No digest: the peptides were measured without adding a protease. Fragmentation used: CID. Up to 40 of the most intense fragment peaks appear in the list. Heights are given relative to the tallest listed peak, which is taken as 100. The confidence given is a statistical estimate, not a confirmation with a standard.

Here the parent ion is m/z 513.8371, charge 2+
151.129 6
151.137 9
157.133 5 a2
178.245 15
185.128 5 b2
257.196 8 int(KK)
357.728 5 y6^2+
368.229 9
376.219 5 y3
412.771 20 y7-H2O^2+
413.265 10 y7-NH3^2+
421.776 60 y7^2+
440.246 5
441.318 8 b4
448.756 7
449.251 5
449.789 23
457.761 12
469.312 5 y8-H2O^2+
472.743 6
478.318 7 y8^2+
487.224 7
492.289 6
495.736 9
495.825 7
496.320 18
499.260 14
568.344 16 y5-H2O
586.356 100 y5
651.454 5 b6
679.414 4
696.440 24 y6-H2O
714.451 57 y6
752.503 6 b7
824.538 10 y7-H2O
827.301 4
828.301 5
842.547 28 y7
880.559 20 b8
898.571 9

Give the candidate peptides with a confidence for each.
AIKKPLTQK (near certain, 99%)